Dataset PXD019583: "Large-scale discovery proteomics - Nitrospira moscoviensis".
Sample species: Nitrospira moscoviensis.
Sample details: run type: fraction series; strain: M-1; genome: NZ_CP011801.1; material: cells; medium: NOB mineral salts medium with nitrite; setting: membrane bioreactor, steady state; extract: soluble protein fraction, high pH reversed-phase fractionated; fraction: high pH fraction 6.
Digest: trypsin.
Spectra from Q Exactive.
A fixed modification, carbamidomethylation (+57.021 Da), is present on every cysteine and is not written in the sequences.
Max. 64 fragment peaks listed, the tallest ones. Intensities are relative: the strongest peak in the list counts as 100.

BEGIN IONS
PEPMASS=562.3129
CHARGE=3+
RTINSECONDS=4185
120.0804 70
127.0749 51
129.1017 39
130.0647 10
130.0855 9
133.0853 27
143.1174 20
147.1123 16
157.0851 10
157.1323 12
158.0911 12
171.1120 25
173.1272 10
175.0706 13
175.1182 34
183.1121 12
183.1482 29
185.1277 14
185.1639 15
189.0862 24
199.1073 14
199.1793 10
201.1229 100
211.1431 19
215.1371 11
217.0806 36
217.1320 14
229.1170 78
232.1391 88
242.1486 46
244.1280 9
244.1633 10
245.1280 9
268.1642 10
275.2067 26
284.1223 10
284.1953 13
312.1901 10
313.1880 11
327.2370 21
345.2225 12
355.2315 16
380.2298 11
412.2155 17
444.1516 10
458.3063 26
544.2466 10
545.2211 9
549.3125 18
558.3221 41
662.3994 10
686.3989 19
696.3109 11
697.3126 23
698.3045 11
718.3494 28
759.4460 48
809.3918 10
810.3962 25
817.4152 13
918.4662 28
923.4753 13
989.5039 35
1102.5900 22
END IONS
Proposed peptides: {"VELAGILATVCPADKK": "99%"}
Elemental formula: C74H129N19O23S; Monoisotopic mass: 1683.9229 Da; Share of listed intensity explained: 37%; Bond coverage: 9 of 15; Neutral mass: 1683.917 Da; Order not shown by the fragments: V1-E2, L3-I6, P12-D14
Fragment matches:
129.1017 → y1-H2O
130.0855 → y1-NH3
147.1123 → y1
201.1229 → a2
229.1170 → b2
242.1486 → LAG internal
275.2067 → y2
284.1223 → PAD internal
284.1953 → GIL internal
355.2315 → LAGI internal
412.2155 → PADK internal
444.1516 → CPAD internal
558.3221 → y5
718.3494 → y6
817.4152 → y7
918.4662 → y8
989.5039 → y9
1102.5900 → y10